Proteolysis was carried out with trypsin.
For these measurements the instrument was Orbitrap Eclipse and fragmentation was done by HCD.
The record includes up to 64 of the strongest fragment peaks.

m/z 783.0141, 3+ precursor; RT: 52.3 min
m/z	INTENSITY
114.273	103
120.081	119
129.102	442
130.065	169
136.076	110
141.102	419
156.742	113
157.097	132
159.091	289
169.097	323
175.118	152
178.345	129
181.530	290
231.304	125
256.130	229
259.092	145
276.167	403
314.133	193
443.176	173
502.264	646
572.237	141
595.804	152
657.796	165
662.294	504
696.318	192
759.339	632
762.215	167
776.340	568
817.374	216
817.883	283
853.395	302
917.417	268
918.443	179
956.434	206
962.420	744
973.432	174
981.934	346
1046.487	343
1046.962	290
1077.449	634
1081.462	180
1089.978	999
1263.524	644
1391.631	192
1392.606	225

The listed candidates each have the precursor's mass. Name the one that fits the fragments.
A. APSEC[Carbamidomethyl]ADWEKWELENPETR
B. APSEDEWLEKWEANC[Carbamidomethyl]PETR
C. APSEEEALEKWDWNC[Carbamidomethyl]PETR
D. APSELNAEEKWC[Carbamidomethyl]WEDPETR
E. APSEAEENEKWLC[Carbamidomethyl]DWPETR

C, APSEEEALEKWDWNC[Carbamidomethyl]PETR. Matching the b and y ions to the spectrum gives 7 for A, 9 for B, 17 for C, 7 for D and 8 for E.

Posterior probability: 99%
Labelled peaks: a2 141.102, Imm-W 159.091, b2 169.097, y1 175.118, b3 256.130, internal EE 259.092, y2 276.167, internal PSE 314.133, internal PSEE 443.176, y4 502.264, y5 662.294, y10^2+ 696.318, y18^3+ 759.339, y6 776.340, y12^2+ 817.374, y12^2+ isotope 817.883, y14^2+ 917.417, b9 956.434, y7 962.420, y15-17^2+ 973.432, y15^2+ 981.934, y8 1077.449, y17-17^2+ 1081.462, y17^2+ 1089.978, y9 1263.524, y10 1391.631